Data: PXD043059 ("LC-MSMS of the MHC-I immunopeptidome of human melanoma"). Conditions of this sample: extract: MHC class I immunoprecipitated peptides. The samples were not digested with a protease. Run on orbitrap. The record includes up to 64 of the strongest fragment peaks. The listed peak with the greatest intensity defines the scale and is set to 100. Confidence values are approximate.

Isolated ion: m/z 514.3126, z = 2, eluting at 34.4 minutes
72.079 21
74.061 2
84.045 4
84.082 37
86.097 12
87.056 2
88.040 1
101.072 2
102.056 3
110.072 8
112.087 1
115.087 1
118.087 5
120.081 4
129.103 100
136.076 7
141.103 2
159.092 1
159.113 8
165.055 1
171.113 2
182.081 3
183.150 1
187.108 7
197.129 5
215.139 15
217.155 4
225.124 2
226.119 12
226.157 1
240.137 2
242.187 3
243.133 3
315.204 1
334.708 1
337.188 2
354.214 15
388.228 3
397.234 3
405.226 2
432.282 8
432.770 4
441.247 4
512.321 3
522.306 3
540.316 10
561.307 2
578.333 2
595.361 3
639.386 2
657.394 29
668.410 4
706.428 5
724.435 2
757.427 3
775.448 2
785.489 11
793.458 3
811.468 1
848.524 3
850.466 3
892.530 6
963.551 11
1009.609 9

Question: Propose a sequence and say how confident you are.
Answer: ELKPQKSVV
Probability: 0.99
Next best: none

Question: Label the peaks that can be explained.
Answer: 72.079 -> imm(V), 84.045 -> imm(E-H2O), 84.082 -> imm(K-NH3), 86.097 -> imm(L/I), 101.072 -> imm(Q), 102.056 -> a1, 118.087 -> y1, 215.139 -> a2, 217.155 -> y2, 225.124 -> b2-H2O, 243.133 -> b2, 315.204 -> KSV internal, 354.214 -> KPQ internal, 397.234 -> b7-H2O^2+, 432.282 -> y4, 441.247 -> PQKS internal, 540.316 -> PQKSV internal, 578.333 -> b5-H2O, 639.386 -> y6-H2O, 657.394 -> y6, 706.428 -> b6-H2O, 724.435 -> b6, 785.489 -> y7, 793.458 -> b7-H2O, 811.468 -> b7, 892.530 -> b8-H2O

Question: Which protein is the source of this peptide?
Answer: DNA topoisomerase 2-alpha (TOP2A, P11388), residues 1368 to 1376.

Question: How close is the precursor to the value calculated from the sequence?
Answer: The calculated m/z is 514.3109, so the error is +3.2 ppm.

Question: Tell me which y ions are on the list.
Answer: y1, y2, y4, y6 and y7.

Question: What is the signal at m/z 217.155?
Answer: mz=217.155; ion=y2; description=the last 2 residues (VV), charge 1+